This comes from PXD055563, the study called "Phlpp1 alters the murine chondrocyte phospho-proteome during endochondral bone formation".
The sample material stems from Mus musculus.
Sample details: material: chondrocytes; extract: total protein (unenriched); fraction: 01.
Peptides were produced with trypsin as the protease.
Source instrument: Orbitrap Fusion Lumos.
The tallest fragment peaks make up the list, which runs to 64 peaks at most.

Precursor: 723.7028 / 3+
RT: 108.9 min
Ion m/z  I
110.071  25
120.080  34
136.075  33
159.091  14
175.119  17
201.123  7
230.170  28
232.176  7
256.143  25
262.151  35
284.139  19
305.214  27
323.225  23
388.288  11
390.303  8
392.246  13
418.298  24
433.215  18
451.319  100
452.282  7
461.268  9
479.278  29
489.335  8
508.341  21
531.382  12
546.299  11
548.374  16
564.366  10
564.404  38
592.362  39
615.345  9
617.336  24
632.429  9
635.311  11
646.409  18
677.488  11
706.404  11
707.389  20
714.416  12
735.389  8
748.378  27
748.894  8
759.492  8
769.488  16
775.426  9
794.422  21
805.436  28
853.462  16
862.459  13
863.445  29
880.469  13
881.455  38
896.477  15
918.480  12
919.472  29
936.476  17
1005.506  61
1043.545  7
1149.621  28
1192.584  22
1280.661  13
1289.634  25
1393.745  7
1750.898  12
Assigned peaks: 159.091 = immonium W; 175.119 = y1; 262.151 = y2; 305.214 = tag ion; 392.246 = b1; 433.215 = y4; 461.268 = b2-H2O; 479.278 = b2; 546.299 = y5; 564.366 = a3; 592.362 = b3; 617.336 = y6; 707.389 = b4; 748.378 = y7; 794.422 = b5; 853.462 = a6; 863.445 = b6-H2O; 881.455 = b6; 918.480 = y9; 1005.506 = y10
Suggested sequence: (tmtpro)-SSLN(deam)SSPWSGLMALGNSR
Match probability: 65%
Measured neutral mass: 2168.087 Da